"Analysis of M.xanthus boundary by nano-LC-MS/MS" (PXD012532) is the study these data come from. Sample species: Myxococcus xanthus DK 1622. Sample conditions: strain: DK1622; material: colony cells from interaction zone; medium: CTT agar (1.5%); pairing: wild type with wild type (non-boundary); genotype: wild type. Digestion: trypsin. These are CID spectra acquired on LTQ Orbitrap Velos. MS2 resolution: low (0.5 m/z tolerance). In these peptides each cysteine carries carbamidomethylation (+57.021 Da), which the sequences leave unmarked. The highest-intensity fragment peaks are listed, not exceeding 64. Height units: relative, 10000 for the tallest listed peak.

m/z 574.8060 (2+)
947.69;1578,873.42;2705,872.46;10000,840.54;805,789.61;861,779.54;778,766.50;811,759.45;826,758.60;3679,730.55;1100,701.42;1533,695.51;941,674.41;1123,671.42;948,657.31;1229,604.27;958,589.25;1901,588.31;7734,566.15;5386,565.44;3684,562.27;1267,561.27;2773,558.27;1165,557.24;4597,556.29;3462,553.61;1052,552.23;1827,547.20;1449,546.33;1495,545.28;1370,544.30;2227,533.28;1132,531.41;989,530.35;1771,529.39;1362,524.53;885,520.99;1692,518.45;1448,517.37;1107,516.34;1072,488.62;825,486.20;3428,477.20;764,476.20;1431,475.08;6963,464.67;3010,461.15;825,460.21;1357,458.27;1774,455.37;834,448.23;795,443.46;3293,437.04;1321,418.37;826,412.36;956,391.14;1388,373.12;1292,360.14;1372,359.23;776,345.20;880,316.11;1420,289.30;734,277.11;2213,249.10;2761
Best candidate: IYNGLLDANR
How sure: 99%
Alternative assignments: n/a
Molecular formula: C50H81N15O16
Error: -1.0 ppm
Intensity explained: 51%
Backbone bonds with an ion: 8 of 9
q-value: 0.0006
From protein: NADH dehydrogenase I, M subunit (MXAN_1081, Q1DDD2)
Protein's organism: Myxococcus xanthus
Observed mass: 1147.597 Da
Specificity: one end was not made by the enzyme
Annotated peaks:
947.69;1578 n/a,873.42;2705 y8 isotope,872.46;10000 y8,840.54;805 n/a,789.61;861 n/a,779.54;778 n/a,766.50;811 n/a,759.45;826 y7 isotope,758.60;3679 y7,730.55;1100 n/a,701.42;1533 y6,695.51;941 n/a,674.41;1123 b6,671.42;948 n/a,657.31;1229 b6-NH3,604.27;958 n/a,589.25;1901 y5 isotope,588.31;7734 y5,566.15;5386 prec-H2O 2+,565.44;3684 n/a,562.27;1267 b5 isotope,561.27;2773 b5,558.27;1165 n/a,557.24;4597 n/a,556.29;3462 n/a,553.61;1052 n/a,552.23;1827 n/a,547.20;1449 n/a,546.33;1495 n/a,545.28;1370 n/a,544.30;2227 b5-NH3,533.28;1132 n/a,531.41;989 n/a,530.35;1771 n/a,529.39;1362 n/a,524.53;885 n/a,520.99;1692 n/a,518.45;1448 y9 2+,517.37;1107 n/a,516.34;1072 n/a,488.62;825 n/a,486.20;3428 n/a,477.20;764 n/a,476.20;1431 y4 isotope,475.08;6963 y4,464.67;3010 n/a,461.15;825 n/a,460.21;1357 n/a,458.27;1774 n/a,455.37;834 n/a,448.23;795 b4,443.46;3293 n/a,437.04;1321 n/a,418.37;826 n/a,412.36;956 n/a,391.14;1388 b3,373.12;1292 b3-H2O,360.14;1372 y3,359.23;776 n/a,345.20;880 n/a,316.11;1420 n/a,289.30;734 y2,277.11;2213 b2,249.10;2761 a2